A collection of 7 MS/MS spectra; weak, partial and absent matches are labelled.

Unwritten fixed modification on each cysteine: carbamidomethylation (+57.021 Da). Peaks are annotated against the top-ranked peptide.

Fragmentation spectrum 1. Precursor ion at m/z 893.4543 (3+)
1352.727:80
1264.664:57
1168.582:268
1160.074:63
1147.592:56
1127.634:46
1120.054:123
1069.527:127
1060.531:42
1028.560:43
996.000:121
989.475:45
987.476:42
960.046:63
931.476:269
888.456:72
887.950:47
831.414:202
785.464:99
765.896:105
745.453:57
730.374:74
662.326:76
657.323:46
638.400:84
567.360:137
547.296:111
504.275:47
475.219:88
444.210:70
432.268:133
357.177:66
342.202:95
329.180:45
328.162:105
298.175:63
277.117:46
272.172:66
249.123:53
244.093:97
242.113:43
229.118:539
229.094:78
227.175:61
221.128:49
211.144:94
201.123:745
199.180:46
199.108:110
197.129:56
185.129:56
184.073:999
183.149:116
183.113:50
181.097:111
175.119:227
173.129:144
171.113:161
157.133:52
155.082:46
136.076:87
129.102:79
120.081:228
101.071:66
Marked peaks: 120.081 -> imm. F | 157.133 -> internal AL-CO | 171.113 -> internal AV | 175.119 -> y1 | 181.097 -> internal PT-H2O | 183.149 -> internal LP-CO | 185.129 -> internal AL | 199.108 -> internal PT | 199.180 -> internal LL-CO | 201.123 -> a2 | 211.144 -> internal LP | 221.128 -> internal TF-CO | 227.175 -> internal LL | 229.118 -> b2 | 249.123 -> internal TF | 277.117 -> internal FE | 329.180 -> internal LTN | 342.202 -> b3 | 357.177 -> internal AAVD | 432.268 -> y3 | 475.219 -> internal PTFE | 547.296 -> y4 | 662.326 -> y5 | 730.374 -> y13++ | 765.896 -> y14++ | 831.414 -> y15++ | 887.950 -> y16++ | 888.456 -> y16++ M+1 | 931.476 -> y17++ | 987.476 -> y18-NH3++ | 996.000 -> y18++ | 1060.531 -> y19-H2O++ | 1069.527 -> y19++ | 1120.054 -> y20++ | 1160.074 -> y21-NH3++ | 1168.582 -> y21++
Proposed sequence: DLLPTFESLMALTNLAAVDDDTRR via the M+1 peak
Chance of being right: 0.99
From protein: CRO1 protein (NCU06821, F5HH14)

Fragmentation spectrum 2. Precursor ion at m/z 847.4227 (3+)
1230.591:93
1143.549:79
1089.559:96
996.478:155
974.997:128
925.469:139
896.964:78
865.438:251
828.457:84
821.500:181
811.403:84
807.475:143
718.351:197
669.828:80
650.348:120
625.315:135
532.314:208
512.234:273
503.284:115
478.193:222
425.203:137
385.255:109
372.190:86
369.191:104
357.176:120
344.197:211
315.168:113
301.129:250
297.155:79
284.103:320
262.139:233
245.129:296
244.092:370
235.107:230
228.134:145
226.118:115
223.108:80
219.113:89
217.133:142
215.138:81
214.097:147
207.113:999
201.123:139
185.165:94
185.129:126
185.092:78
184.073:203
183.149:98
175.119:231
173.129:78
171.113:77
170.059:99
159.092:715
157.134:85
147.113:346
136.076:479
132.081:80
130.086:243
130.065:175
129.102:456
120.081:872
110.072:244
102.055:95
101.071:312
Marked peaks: 101.071 -> imm. Q | 110.072 -> imm. H | 120.081 -> imm. F | 129.102 -> y1-H2O | 130.086 -> y1-NH3 | 136.076 -> imm. Y | 147.113 -> y1 | 159.092 -> imm. W | 173.129 -> internal LS-CO | 201.123 -> internal LS | 207.113 -> a2 | 235.107 -> b2 | 244.092 -> internal QD | 262.139 -> y2 | 301.129 -> internal HY | 357.176 -> internal QDI | 369.191 -> internal RPD | 425.203 -> y3 | 478.193 -> b4 | 512.234 -> y4 | 625.315 -> y5 | 811.403 -> y6 | 896.964 -> y14++ | 925.469 -> y15++ | 974.997 -> y16++
Proposed sequence: SFQDIVGHYSRPDLLWLSYDK via the M+1 peak
Chance of being right: 0.95
From protein: Arylacetonitrilase (B23G1.100, V5IPE4)

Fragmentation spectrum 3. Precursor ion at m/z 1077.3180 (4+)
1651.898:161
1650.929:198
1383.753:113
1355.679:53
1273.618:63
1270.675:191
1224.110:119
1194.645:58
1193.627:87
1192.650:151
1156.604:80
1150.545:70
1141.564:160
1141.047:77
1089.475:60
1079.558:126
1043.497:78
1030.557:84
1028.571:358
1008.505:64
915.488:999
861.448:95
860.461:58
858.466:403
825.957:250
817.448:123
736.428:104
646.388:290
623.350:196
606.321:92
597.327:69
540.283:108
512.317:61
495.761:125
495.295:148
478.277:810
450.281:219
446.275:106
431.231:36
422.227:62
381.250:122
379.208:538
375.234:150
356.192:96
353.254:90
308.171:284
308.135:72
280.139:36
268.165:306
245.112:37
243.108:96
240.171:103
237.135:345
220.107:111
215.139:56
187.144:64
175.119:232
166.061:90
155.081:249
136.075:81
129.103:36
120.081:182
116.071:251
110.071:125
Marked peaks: 110.071 -> imm. H | 129.103 -> y1-H2O | 136.075 -> imm. Y | 915.488 -> y16-NH3++ | 1150.545 -> y9-NH3 | 1355.679 -> y23-NH3++
Proposed sequence: IGGLGVMAQLMANALHHMDIVWVIPVVGDVDYPLEKM(+15.99)QK via the M+2 peak
Chance of being right: 0.20
Next best: IGGLGVM(+15.99)AQLMANALHHMDIVWVIPVVGDVDYPLEKMQK via the M+2 peak 0.05

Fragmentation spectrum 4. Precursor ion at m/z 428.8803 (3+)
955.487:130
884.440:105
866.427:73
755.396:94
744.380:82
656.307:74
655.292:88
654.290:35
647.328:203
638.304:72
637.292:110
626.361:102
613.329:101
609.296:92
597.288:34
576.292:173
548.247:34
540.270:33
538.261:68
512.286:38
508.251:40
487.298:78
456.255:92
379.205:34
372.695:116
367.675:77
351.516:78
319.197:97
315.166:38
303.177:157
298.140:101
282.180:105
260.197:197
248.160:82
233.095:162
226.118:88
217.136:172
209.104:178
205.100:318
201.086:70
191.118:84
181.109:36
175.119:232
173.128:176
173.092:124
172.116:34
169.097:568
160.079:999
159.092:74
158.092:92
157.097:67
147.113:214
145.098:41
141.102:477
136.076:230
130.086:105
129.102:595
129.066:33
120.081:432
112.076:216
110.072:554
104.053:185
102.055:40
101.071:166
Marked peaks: 102.055 -> imm. E | 104.053 -> imm. M | 110.072 -> imm. H | 129.102 -> y1-H2O | 130.086 -> y1-NH3 | 147.113 -> y1 | 205.100 -> a2 | 233.095 -> b2 | 248.160 -> y2 | 298.140 -> internal PAE | 319.197 -> y3 | 351.516 -> y10+++ | 379.205 -> internal GLHA | 456.255 -> y4 | 597.288 -> internal PAEEGL | 626.361 -> y6 | 755.396 -> y7 | 866.427 -> y8-H2O | 884.440 -> y8 | 955.487 -> y9
Proposed sequence: MTPAEEGLHATK
Chance of being right: 0.99
From protein: Cytochrome c1, heme protein, mitochondrial (cyt-1, P07142)
Termini: one end was not made by the enzyme

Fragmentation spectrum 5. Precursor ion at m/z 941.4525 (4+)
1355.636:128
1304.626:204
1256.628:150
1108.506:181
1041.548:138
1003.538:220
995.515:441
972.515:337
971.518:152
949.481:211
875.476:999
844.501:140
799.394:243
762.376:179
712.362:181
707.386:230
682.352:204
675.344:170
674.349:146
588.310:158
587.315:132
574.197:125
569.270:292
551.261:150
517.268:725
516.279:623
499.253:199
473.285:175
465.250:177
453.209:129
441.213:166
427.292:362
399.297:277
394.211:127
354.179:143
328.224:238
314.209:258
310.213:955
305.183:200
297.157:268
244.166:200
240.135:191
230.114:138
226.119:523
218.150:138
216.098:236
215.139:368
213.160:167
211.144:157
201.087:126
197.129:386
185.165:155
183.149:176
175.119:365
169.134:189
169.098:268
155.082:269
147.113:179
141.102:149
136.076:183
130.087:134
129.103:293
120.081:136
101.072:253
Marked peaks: 101.072 -> imm. Q | 120.081 -> imm. F | 175.119 -> y1 | 473.285 -> y4 | 707.386 -> y6 | 875.476 -> y8 | 949.481 -> y19++ | 1003.538 -> y9
Proposed sequence: TGSGS(+79.97)VSANASIAPGAAGSQIPGAPAASNTQQPASFGQLR via the M+1 peak
Chance of being right: 0.20
Next best: TGS(+79.97)GSVSANASIAPGAAGSQIPGAPAASNTQQPASFGQLR via the M+1 peak 0.15; TGSGSVS(+79.97)ANASIAPGAAGSQIPGAPAASNTQQPASFGQLR via the M+1 peak 0.15; TGSGSVSANAS(+79.97)IAPGAAGSQIPGAPAASNTQQPASFGQLR via the M+1 peak 0.05

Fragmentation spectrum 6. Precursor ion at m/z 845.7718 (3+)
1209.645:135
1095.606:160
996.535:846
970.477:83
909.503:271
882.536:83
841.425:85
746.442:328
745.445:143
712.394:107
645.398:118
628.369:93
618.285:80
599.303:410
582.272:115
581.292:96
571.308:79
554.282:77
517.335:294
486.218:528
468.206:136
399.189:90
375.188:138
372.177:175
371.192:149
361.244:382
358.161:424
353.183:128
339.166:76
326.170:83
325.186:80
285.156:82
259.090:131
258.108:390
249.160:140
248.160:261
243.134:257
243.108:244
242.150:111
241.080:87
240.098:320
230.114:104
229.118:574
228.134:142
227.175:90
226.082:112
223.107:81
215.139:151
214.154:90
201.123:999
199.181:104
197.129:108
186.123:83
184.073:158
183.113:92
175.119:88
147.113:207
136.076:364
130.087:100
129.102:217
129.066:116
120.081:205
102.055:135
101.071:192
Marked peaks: 101.071 -> imm. Q | 102.055 -> imm. E | 129.102 -> y1-H2O | 130.087 -> y1-NH3 | 136.076 -> imm. Y | 147.113 -> y1 | 197.129 -> internal LT-H2O | 199.181 -> internal II-CO | 201.123 -> a2 | 214.154 -> internal QI-CO | 215.139 -> internal LT | 227.175 -> internal II | 228.134 -> internal LN | 229.118 -> b2 | 230.114 -> internal TQ | 240.098 -> internal EQ-H2O | 241.080 -> internal EE-H2O | 242.150 -> internal QI | 243.108 -> internal NQ | 243.134 -> internal LE | 248.160 -> y2 | 258.108 -> internal EQ | 259.090 -> internal EE | 285.156 -> internal QGV | 353.183 -> internal LEQ-H2O | 358.161 -> b3 | 361.244 -> y3 | 371.192 -> internal LEQ | 372.177 -> internal IEE | 468.206 -> b4-H2O | 486.218 -> b4 | 517.335 -> y5 | 571.308 -> a5 | 581.292 -> b5-H2O | 582.272 -> b5-NH3 | 599.303 -> b5 | 628.369 -> y6-NH3 | 645.398 -> y6 | 712.394 -> b6 | 746.442 -> y7 | 841.425 -> b7 | 909.503 -> y8 | 970.477 -> b8 | 996.535 -> y9 | 1095.606 -> y10 | 1209.645 -> y11
Proposed sequence: DLEQIIEELNQNVSYTQGVLTK via the M+1 peak
Chance of being right: 0.90
Next best: DLEQIIEELN(+0.98)QNVSYTQGVLTK 0.05
From protein: Recombination hotspot-binding protein (tsn, Q1K6Z0)

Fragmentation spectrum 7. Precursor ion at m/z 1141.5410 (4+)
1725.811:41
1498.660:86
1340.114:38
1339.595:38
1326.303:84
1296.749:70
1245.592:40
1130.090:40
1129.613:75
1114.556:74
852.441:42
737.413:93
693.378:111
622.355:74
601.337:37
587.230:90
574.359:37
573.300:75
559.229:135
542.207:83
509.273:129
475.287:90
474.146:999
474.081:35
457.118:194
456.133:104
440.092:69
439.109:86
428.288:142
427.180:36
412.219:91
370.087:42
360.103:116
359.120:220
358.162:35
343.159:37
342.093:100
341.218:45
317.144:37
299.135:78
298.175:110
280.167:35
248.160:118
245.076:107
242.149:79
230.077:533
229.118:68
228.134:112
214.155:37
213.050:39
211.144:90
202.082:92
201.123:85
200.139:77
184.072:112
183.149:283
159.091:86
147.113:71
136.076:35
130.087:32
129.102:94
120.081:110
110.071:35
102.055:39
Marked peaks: 102.055 -> imm. E | 110.071 -> imm. H | 129.102 -> y1-H2O | 130.087 -> y1-NH3 | 136.076 -> imm. Y | 147.113 -> y1 | 183.149 -> internal IP-CO | 200.139 -> internal NI-CO | 201.123 -> internal IS | 202.082 -> a2 | 211.144 -> internal IP | 213.050 -> b2-NH3 | 228.134 -> internal NI | 229.118 -> internal DI | 230.077 -> b2 | 245.076 -> internal DE | 248.160 -> y2 | 280.167 -> internal PIS-H2O | 298.175 -> internal PIS | 317.144 -> internal SAGT | 342.093 -> b3-NH3 | 358.162 -> internal EDI | 359.120 -> b3 | 360.103 -> internal DED | 456.133 -> b4-H2O | 457.118 -> b4-NH3 | 474.146 -> b4 | 475.287 -> y4 | 574.359 -> y5 | 587.230 -> b5 | 737.413 -> y6 | 852.441 -> y7
Proposed sequence: NDEDIPISAGTILN(+0.98)ITTDEKYKDECTIEHMYVDYVNITK via the M+1 peak
Chance of being right: 0.55
Next best: NDEDIPISAGTILNITTDEKYKDECTIEHMYVDYVNITK via the M+2 peak 0.35
From protein: Pyruvate kinase (ace-8, Q7RVA8)

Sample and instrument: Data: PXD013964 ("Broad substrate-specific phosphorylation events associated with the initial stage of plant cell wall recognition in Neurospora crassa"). The sample was sourced from Neurospora crassa. The study asks how Neurospora crassa changes protein phosphorylation in the first minutes after sensing plant cell wall-related sugars. Sucrose-grown wild-type mycelium was starved briefly, then shifted for 2 min to D-galacturonic acid plus L-rhamnose, D-glucose, D-xylose, cellobiose or glucomannodextrins, or kept for 1 h without carbon, with 4 biological replicates. Global proteome and IMAC-enriched phosphoproteome were measured label-free. Protease for the digest: trypsin. Instrument of acquisition: Q Exactive.